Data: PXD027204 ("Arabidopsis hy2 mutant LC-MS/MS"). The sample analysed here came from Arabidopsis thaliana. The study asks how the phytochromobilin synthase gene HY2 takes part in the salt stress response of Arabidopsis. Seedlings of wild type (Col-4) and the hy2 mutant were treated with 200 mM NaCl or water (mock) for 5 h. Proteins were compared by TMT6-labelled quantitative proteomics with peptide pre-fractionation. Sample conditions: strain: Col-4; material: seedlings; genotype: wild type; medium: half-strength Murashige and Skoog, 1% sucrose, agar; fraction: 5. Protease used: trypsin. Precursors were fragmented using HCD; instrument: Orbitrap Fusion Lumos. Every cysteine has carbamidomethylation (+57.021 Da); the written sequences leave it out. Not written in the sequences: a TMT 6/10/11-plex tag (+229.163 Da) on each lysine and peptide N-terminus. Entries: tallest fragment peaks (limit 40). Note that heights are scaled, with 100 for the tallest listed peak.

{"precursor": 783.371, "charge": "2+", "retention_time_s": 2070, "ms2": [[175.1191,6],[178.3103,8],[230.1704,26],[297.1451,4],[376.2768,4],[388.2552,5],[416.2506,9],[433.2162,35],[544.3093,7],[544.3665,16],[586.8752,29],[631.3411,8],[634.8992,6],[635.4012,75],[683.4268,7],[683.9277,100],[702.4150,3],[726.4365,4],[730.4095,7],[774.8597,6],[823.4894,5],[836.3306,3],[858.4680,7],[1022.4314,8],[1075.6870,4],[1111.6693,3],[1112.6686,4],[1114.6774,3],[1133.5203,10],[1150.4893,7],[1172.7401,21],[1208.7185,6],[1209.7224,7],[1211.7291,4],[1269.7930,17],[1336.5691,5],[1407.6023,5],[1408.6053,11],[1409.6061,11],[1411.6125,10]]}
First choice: WQSVQCDGSNR
ID confidence: firm
Modified residues: only the fixed ones
Chemical formula: C61[13C]4H101N20[15N]O22S
Calculated monoisotopic mass: 1564.7255 Da
Share of listed intensity explained: 29%
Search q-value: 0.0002
Precursor neutral mass: 1564.727 Da
Matched peaks: 175.1191 (y1); 433.2162 (y4); 836.3306 (y7); 1022.4314 (y9); 1150.4893 (y10); 416.2506 (b1); 544.3093 (b2); 631.3411 (b3); 730.4095 (b4); 858.4680 (b5); 1133.5203 (b7); 388.2552 (a1); 702.4150 (a4); 774.8597 (precursor-NH3++); 230.1704 (whole tag)